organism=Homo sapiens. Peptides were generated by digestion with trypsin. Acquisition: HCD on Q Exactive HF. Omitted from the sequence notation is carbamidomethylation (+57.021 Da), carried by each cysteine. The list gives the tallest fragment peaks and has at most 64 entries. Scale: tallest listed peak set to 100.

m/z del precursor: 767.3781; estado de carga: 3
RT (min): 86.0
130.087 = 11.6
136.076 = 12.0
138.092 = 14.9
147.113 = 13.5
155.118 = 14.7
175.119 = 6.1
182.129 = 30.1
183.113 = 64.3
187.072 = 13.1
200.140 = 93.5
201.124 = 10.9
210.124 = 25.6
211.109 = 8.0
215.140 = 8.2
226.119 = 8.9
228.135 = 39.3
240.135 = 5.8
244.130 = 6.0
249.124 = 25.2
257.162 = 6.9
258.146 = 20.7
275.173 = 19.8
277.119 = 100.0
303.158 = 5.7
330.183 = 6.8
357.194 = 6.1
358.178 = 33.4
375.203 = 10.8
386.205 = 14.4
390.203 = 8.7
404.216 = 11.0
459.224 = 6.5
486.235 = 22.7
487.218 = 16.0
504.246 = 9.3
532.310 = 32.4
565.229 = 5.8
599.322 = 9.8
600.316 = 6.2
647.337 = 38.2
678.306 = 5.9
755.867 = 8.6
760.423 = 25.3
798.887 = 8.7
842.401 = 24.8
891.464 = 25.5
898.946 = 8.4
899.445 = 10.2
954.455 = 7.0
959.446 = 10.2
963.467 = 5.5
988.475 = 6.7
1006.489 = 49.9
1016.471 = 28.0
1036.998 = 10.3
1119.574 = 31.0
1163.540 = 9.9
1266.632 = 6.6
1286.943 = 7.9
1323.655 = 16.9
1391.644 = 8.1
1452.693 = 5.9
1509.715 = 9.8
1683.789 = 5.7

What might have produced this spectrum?
QVFEISSGEGFLDMIDKEQK, 99%

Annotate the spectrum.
[(277.119, "internal FE"), (200.140, "a2"), (183.113, "internal IS-H2O"), (1006.489, "y8"), (228.135, "b2"), (647.337, "y5"), (358.178, "b3-NH3"), (532.310, "y4"), (1119.574, "y9"), (1016.471, "b10-H2O"), (210.124, "b2-H2O"), (891.464, "y7"), (760.423, "y6"), (249.124, "internal FE-CO"), (842.401, "y15++"), (486.235, "b4-H2O"), (258.146, "y2-NH3"), (275.173, "y2"), (1323.655, "y11"), (487.218, "b4-NH3"), (138.092, "y2++"), (386.205, "y3-H2O"), (147.113, "y1"), (187.072, "internal GE"), (130.087, "y1-NH3"), (404.216, "y3"), (201.124, "internal IS"), (375.203, "b3"), (1036.998, "y18++"), (899.445, "y16++ isotope"), (959.446, "b9-H2O"), (1163.540, "b11-H2O"), (1509.715, "y13"), (599.322, "b5-H2O"), (504.246, "b4"), (390.203, "internal FEI"), (798.887, "y14++"), (898.946, "y16++"), (1391.644, "b13-H2O"), (211.109, "b2-NH3"), (954.455, "y17-H2O++"), (257.162, "y2-H2O"), (988.475, "y8-H2O"), (1266.632, "y10"), (357.194, "b3-H2O"), (244.130, "internal DK"), (1683.789, "y15"), (963.467, "y17++")]

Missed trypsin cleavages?
The enzyme failed to cut after K17, giving a count of 1.